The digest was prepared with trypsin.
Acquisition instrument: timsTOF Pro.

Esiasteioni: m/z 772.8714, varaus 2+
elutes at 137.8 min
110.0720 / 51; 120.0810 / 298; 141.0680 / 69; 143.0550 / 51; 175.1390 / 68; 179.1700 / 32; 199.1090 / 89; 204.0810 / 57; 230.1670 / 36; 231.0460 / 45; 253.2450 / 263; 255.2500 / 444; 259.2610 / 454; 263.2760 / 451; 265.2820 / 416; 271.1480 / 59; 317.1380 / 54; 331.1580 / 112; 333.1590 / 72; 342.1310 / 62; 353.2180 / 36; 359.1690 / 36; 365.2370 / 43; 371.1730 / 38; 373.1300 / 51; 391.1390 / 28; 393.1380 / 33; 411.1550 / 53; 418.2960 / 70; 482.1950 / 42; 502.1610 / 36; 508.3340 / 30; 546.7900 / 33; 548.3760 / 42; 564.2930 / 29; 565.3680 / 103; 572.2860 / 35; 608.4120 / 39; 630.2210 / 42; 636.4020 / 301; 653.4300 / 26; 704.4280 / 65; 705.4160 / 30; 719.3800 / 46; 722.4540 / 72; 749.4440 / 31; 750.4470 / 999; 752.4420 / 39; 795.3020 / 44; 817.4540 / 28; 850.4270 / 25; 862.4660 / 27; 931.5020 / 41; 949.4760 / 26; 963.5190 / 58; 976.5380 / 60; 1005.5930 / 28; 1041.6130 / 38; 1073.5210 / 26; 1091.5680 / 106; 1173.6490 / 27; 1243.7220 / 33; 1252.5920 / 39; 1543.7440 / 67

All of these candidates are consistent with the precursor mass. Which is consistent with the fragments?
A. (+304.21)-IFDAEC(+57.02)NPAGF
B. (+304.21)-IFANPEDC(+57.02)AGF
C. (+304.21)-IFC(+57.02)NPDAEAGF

(+304.21)-IFANPEDC(+57.02)AGF, option B. Series b and y, matched ions: 2 for A, 7 for B and 2 for C.

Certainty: 0.99
Marked peaks: immonium F = 120.0810; internal-PED = 342.1310; b1 = 418.2960; internal-PEDC(+57.02) = 502.1610; b2 = 565.3680; a3 = 608.4120; internal-PEDC(+57.02)AG = 630.2210; b3 = 636.4020; a4 = 722.4540; b4 = 750.4470; y7 = 795.3020; b6 = 976.5380; b7 = 1091.5680